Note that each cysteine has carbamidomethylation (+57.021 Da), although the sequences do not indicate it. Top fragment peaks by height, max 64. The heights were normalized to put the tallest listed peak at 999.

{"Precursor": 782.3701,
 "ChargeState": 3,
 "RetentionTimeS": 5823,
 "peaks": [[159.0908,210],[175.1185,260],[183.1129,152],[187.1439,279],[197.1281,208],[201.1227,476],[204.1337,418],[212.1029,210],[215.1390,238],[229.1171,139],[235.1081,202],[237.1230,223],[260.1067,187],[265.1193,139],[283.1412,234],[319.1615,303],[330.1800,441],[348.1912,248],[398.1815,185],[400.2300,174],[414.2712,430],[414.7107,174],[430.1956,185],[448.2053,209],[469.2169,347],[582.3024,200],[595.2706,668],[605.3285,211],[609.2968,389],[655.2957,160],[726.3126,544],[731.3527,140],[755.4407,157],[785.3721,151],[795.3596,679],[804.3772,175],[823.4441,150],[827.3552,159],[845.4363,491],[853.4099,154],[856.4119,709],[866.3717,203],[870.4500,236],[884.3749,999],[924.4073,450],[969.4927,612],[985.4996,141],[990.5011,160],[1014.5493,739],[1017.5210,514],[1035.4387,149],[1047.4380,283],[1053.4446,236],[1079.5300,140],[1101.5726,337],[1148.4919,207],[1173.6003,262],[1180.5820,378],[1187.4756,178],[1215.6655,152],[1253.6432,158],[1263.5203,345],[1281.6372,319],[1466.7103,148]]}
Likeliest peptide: VCKPNWALIDTYGTMFEDGK (high)
PTMs: only the fixed ones; Formula: C105H157N25O32S2; Calculated mass: 2344.0868 Da; Mass error: +0.7 ppm; Matched intensity: 42%; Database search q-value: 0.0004; Protein: Cytosol aminopeptidase (g.22067, A0A1B6F8M8); Residues: 493-512; Precursor neutral mass: 2344.088 Da; Peptide ends: one end was not made by the enzyme; Order not fixed by the main ion series: V1-C2, K3-W6, G19-K20
Fragment assignments:
m/z 159.0908: imm(W)
m/z 204.1337: y2+
m/z 260.1067: b2+
m/z 319.1615: y3+
m/z 398.1815: internal PNW
m/z 430.1956: y4-H2O+
m/z 448.2053: y4+
m/z 469.2169: internal PNWA
m/z 582.3024: internal PNWAL
m/z 595.2706: y5+
m/z 726.3126: y6+
m/z 731.3527: b12++
m/z 785.3721: b6+
m/z 827.3552: y7+
m/z 856.4119: b7+
m/z 866.3717: y8-H2O+
m/z 884.3749: y8+
m/z 969.4927: b8+
m/z 1047.4380: y9+
m/z 1148.4919: y10+
m/z 1180.5820: b10-NH3+
m/z 1263.5203: y11+
m/z 1281.6372: b11-NH3+

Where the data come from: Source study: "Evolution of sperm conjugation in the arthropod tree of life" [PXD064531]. Spermatostyles microdissected from seminal vesicles, sperm removed, solubilised in Laemmli buffer, separated by SDS-PAGE into 4 slices, in-gel trypsin digestion; nanoLC C18 90 min gradient on Orbitrap Fusion Lumos, data-dependent top-20 CID MS/MS. Protease for the digest: trypsin. Instrument | Orbitrap Fusion Lumos.